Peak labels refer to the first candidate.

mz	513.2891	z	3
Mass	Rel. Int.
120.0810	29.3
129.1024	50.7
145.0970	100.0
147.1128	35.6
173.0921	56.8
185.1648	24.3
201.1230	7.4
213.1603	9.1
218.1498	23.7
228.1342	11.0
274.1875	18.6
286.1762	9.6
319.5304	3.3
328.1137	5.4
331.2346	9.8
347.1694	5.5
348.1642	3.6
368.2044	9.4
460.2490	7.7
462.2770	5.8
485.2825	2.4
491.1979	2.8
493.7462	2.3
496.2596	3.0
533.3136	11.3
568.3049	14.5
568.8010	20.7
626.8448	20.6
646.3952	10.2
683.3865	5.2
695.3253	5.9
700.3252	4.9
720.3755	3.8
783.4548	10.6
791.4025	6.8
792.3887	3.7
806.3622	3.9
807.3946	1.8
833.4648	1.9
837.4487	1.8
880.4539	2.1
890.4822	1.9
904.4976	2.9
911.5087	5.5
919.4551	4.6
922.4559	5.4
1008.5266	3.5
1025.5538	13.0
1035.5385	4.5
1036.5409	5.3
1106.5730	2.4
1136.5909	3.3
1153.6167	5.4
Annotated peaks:
ion	m/z
y_1 +K	147.1128
y_2 +A	218.1498
y_3 +L	331.2346
y_4 +M	462.2770
y_5 +A	533.3136
y_6 +L	646.3952
y_7 +H	783.4548
y_8 +Q	911.5087
y_9 +N	1025.5538
y_10 +Q	1153.6167
y_11^2 +V	626.8448
y_12^2 +I	683.3865
b_2 +TA	173.0921
b_3 +I	286.1762
y_1-H2O	129.1024
y_2-NH3	201.1230
y_9-NH3	1008.5266
y_10-NH3	1136.5909
y_10-NH3^2	568.8010
a_2	145.0970
IV-CO internal	185.1648
IV internal	213.1603
VQ internal	228.1342
ID: TAIVQNQHLAMLAK (confidence 0.99)
Molecular formula: C67H116N20O19S | Calculated mass: 1536.8446 Da | Mass error: +0.5 ppm | Share of listed intensity explained: 73% | Bond coverage: 12 of 13 | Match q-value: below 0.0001 | Precursor neutral mass: 1536.845 Da | Residues the ladder does not order: T1-A2

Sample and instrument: The biological material was derived from Mus musculus. Conditions of this sample: material: nuclear extract; extract: GFP-trap immunoprecipitate. Proteolytic enzyme: trypsin. MS/MS on Q Exactive HF-X, fragmentation by HCD.